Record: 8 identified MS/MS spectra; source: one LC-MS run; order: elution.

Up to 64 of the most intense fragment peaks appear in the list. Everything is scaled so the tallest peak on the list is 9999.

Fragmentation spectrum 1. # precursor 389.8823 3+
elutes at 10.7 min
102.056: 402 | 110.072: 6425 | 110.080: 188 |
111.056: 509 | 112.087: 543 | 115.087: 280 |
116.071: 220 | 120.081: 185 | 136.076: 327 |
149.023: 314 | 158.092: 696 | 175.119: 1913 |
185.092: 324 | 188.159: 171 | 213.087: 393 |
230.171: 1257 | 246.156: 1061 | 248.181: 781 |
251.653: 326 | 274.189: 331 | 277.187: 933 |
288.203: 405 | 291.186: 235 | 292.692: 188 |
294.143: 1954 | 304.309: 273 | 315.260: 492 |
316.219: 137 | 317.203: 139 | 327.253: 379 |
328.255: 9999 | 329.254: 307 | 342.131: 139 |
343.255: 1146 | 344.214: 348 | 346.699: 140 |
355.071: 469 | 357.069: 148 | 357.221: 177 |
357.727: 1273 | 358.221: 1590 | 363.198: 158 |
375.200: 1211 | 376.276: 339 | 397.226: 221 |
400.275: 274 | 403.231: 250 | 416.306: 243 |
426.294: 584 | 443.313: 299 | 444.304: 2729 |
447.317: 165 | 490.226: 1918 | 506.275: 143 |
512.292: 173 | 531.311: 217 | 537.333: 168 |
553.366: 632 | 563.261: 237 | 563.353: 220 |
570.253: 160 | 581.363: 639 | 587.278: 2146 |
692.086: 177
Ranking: {"[TMT6plex]-ITHPDEAR": "99%"}
Mods: a TMT 6/10/11-plex tag on the N-terminus; Precursor mass error: +0.3 ppm; Explained intensity: 54%; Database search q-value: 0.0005
Peak labels:
110.072,imm H
444.304,b2
587.278,y5
294.143,y5^2
490.226,y4
175.119,y1
230.171,cleaved tag
375.200,y3
343.255,b1
246.156,y2
158.092,y1-NH3
581.363,b3
553.366,a3
426.294,b2-H2O
112.087,imm R-NH3
315.260,a1
102.056,imm E
213.087,PD internal
185.092,PD-CO internal
416.306,a2
291.186,b3^2
397.226,b5^2
563.353,b3-H2O
570.253,y5-NH3
342.131,PDE internal

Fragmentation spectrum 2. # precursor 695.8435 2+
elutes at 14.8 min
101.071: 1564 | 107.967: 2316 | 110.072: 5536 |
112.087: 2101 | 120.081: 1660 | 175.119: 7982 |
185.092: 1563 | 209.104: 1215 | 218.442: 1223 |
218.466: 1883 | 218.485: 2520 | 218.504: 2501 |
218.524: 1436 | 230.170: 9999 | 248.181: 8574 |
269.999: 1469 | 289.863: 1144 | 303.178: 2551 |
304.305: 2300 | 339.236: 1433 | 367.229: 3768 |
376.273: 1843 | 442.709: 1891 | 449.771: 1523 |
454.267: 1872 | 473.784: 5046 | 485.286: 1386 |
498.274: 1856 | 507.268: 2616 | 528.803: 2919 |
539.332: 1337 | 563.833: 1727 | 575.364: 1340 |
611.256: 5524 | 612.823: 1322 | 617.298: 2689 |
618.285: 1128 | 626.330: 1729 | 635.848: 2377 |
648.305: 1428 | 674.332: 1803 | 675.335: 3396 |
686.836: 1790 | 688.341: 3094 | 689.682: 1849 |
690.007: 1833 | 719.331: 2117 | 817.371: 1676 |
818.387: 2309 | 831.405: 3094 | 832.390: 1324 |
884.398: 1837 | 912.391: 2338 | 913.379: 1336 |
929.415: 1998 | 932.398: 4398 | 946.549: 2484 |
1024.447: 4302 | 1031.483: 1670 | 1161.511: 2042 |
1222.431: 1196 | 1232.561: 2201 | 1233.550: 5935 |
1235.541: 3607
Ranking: {"[TMT6plex]-HMQEEFQGR": "98%"}
Mods: a TMT 6/10/11-plex tag on the N-terminus; Precursor mass error: +4.5 ppm; Explained intensity: 30%; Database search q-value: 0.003
Peak labels:
230.170,cleaved tag
175.119,y1
110.072,imm H
1024.447,y8
367.229,b1
507.268,y4
112.087,imm R-NH3
442.709,b5^2
498.274,b2
686.836,precursor-H2O^2
626.330,b3
1031.483,b6
120.081,imm F
101.071,imm Q
339.236,a1

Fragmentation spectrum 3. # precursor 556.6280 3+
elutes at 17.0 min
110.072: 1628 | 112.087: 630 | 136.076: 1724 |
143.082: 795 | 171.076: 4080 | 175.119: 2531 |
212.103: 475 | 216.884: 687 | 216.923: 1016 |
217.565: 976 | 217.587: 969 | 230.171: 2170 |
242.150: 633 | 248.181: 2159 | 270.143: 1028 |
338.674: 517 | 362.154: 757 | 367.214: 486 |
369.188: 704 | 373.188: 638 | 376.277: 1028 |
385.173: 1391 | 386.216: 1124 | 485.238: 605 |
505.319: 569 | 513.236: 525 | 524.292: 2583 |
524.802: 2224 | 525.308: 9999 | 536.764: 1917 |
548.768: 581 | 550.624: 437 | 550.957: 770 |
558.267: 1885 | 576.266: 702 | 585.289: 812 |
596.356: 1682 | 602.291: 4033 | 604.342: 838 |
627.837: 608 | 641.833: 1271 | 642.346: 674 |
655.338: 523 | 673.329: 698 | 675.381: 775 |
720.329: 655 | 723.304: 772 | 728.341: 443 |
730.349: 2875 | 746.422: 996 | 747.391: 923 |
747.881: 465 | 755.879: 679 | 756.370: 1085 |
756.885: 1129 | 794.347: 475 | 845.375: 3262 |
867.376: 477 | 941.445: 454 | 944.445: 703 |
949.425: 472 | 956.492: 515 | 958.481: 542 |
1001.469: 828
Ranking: {"[TMT6plex]-EDRDVNNPLPNR": "99%"}
Mods: a TMT 6/10/11-plex tag on the N-terminus; Precursor mass error: +1.9 ppm; Explained intensity: 22%; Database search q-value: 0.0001
Peak labels:
175.119,y1
230.171,cleaved tag
536.764,b7^2
596.356,y5
641.833,b9^2
386.216,y3
747.391,b11^2
585.289,b8^2
550.957,precursor-NH3^3
369.188,y3-NH3
373.188,b4^2
112.087,imm R-NH3
958.481,b6
655.338,y11^2
941.445,b6-NH3
728.341,b4-NH3
550.624,precursor-H2O^3

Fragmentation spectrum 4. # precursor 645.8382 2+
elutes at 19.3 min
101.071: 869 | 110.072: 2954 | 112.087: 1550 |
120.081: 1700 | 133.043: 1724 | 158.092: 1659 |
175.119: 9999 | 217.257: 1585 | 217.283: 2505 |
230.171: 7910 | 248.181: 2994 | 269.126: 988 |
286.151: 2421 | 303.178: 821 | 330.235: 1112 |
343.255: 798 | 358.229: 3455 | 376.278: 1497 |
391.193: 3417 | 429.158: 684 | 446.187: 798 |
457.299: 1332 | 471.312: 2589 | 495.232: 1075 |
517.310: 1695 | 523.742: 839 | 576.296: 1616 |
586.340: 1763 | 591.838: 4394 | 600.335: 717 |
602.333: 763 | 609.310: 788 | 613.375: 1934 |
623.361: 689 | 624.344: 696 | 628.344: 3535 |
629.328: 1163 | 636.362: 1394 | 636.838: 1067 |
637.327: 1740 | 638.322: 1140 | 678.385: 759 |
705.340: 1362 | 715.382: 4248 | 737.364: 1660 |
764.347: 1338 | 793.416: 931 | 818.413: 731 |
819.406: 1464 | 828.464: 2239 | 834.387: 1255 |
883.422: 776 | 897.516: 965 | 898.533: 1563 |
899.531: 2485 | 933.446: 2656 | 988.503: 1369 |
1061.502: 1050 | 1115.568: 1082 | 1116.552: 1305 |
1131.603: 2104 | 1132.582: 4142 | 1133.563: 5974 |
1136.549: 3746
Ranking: {"[TMT6plex]-QVEELC[Carbamidomethyl]QR": "99%"}
Mods: a TMT 6/10/11-plex tag on the N-terminus and carbamidomethylation on C6; Precursor mass error: +1.4 ppm; Explained intensity: 43%; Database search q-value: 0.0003
Peak labels:
175.119,y1
230.171,cleaved tag
715.382,b4
358.229,b1
933.446,y7
286.151,y2-NH3
828.464,b5
586.340,b3
637.327,precursor-NH3^2
133.043,imm C(cam)
158.092,y1-NH3
576.296,y4
112.087,imm R-NH3
988.503,b6
705.340,y5
457.299,b2
1116.552,b7
834.387,y6
330.235,a1
636.838,precursor-H2O^2
101.071,imm Q
303.178,y2
446.187,y3-NH3

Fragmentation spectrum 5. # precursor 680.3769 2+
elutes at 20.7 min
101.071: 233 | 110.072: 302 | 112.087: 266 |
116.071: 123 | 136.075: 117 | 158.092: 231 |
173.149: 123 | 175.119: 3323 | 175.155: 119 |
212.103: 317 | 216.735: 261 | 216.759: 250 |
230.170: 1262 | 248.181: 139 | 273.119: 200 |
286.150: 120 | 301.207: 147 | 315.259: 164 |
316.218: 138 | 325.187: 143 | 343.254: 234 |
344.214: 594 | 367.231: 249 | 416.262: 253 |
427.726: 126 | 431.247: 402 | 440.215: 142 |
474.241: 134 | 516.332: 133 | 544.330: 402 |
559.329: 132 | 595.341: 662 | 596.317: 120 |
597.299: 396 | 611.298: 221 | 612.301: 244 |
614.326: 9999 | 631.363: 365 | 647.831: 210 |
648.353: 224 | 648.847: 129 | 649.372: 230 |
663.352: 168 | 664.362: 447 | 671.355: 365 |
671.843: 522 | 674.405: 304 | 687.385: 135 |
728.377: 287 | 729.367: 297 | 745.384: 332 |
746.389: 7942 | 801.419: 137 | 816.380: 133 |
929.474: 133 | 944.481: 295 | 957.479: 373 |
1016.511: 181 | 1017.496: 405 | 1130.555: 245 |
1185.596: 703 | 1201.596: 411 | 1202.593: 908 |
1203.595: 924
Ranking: {"[TMT6plex]-LSEQQELQR": "90%"}
Mods: a TMT 6/10/11-plex tag on the N-terminus; Precursor mass error: +2.6 ppm; Explained intensity: 18%; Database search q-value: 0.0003
Peak labels:
175.119,y1
230.170,cleaved tag
1017.496,y8
944.481,b6
112.087,imm R-NH3
416.262,y3
343.254,b1
101.071,imm Q
158.092,y1-NH3
315.259,a1
801.419,y6
687.385,b4
559.329,b3
286.150,y2-NH3

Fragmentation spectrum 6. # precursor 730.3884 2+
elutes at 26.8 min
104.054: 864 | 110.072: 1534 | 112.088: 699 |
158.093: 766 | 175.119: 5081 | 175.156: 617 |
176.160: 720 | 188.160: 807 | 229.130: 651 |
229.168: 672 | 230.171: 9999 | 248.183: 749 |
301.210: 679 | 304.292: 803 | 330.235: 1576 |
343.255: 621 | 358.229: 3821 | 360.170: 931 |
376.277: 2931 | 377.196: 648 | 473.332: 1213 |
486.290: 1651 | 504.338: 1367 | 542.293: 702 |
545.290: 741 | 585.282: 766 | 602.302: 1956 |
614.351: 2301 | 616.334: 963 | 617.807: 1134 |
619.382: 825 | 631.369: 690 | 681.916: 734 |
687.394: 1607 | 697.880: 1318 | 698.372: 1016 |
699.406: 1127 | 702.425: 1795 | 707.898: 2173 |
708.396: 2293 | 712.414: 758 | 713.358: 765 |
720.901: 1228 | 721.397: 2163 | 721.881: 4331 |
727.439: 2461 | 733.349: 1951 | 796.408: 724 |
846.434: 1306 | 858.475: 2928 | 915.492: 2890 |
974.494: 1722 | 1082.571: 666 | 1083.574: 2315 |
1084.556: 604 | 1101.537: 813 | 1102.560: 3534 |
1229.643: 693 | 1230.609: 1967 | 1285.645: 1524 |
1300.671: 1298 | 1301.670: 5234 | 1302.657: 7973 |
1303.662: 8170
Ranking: {"[TMT6plex]-QQQLMGPAMAR": "99%"}
Mods: a TMT 6/10/11-plex tag on the N-terminus; Precursor mass error: -1.1 ppm; Explained intensity: 50%; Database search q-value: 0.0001
Peak labels:
230.171,cleaved tag
175.119,y1
721.881,precursor-NH3^2
358.229,b1
1102.560,y10
858.475,b5
915.492,b6
727.439,b4
1083.574,b8
614.351,b3
721.397,precursor-H2O^2
602.302,y6
733.349,y7
974.494,y9
486.290,b2
330.235,a1
1285.645,b10
846.434,y8
360.170,y3-NH3
104.054,imm M
158.093,y1-NH3
585.282,y6-NH3
545.290,y5
112.088,imm R-NH3
229.130,y2-NH3
377.196,y3

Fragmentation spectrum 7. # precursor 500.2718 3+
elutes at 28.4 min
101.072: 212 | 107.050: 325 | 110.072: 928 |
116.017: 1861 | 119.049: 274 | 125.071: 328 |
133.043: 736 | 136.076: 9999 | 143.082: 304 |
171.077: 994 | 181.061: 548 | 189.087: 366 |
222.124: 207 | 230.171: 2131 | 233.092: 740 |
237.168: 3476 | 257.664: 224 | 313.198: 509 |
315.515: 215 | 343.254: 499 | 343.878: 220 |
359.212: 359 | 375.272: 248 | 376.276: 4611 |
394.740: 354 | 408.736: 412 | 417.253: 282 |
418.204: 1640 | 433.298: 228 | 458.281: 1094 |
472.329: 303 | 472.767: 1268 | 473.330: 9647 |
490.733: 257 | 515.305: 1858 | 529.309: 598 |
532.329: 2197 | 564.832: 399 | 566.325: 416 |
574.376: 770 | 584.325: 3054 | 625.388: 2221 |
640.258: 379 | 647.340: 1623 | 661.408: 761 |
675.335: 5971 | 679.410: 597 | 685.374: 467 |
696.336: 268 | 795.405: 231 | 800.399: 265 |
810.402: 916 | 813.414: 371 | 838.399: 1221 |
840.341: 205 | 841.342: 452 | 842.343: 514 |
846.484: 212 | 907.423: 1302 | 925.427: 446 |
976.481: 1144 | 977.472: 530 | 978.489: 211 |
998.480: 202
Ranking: {"[TMT6plex]-LDGC[Carbamidomethyl]YSTPK[TMT6plex]": "99%"}
Mods: a TMT 6/10/11-plex tag on the N-terminus, carbamidomethylation on C4 and a TMT 6/10/11-plex tag on K9; Precursor mass error: +2.2 ppm; Explained intensity: 64%; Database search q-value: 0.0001
Peak labels:
136.076,imm Y
473.330,y2
675.335,b4
376.276,y1
237.168,y2^2
230.171,cleaved tag
515.305,b3
647.340,a4
907.423,b6-H2O
838.399,b5
458.281,b2
171.077,ST-H2O internal
810.402,a5
574.376,y3
661.408,y4
133.043,imm C(cam)
343.254,b1
925.427,b6
189.087,ST internal

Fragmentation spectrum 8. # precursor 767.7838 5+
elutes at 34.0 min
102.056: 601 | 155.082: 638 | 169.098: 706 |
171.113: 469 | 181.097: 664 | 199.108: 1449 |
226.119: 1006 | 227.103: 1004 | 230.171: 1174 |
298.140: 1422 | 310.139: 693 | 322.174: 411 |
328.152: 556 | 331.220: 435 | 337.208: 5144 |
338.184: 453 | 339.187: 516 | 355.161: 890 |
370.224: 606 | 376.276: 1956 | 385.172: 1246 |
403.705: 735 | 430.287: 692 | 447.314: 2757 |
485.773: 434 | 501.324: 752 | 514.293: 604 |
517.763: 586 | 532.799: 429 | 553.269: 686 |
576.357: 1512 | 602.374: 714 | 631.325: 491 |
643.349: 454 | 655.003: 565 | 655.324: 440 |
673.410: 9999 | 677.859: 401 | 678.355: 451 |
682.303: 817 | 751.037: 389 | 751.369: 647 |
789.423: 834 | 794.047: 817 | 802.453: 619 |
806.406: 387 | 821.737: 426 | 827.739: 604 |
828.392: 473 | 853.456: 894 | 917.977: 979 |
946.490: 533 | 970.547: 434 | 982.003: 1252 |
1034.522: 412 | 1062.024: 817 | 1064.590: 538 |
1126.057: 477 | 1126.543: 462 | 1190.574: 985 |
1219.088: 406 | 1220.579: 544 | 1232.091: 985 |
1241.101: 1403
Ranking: {"[TMT6plex]-FHEYLDADK[TMT6plex]QEGAC[Carbamidomethyl]QETPTEGPAEPEAK[TMT6plex]": "99%"}
Mods: a TMT 6/10/11-plex tag on the N-terminus, a TMT 6/10/11-plex tag on K9, carbamidomethylation on C14 and a TMT 6/10/11-plex tag on K28; Precursor mass error: +4.3 ppm; Explained intensity: 87%; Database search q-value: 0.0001
Peak labels:
673.410,y4
337.208,y4^2
447.314,y2
376.276,y1
576.357,y3
199.108,TP internal
298.140,PAE internal
1241.101,b17^2
982.003,b13^2
385.172,PTEG internal
230.171,cleaved tag
226.119,GPA internal
227.103,EP internal
1190.574,b16^2
1232.091,b17-H2O^2
917.977,b11^2
853.456,b10^2
355.161,EGPA internal
789.423,b9^2
794.047,b16^3
1062.024,b14^2
403.705,b4^2
169.098,PA internal
310.139,ETP-H2O internal
430.287,y2-NH3
181.097,TP-H2O internal
751.369,b15^3 13C
155.082,GP internal
802.453,y5
514.293,b2
827.739,b17^3
102.056,imm E
517.763,b6^2
655.003,b13^3
328.152,ETP internal
1220.579,b8
946.490,b12^2
631.325,b12^3
1126.057,b15^2
171.113,TP-CO internal
643.349,b3
678.355,y11^2 13C
485.773,y7^2
970.547,y7
1034.522,b6
322.174,b3^2
677.859,y11^2
751.037,b15^3
806.406,b4

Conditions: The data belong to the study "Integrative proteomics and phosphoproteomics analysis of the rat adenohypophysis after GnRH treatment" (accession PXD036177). Sample from Rattus norvegicus. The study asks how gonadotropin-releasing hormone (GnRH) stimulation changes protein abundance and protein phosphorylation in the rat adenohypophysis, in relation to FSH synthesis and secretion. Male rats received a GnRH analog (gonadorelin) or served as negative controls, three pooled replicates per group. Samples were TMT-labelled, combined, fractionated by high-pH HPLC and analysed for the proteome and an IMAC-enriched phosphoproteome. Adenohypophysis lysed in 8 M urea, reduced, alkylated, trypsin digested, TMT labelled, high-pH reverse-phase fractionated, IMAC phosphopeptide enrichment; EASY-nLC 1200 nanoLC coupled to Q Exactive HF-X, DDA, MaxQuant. Sample conditions: material: adenohypophysis; multiplexed conditions: negative control and GnRH (gonadorelin) treated. Proteolysis: trypsin. MS2 fragmentation method: HCD.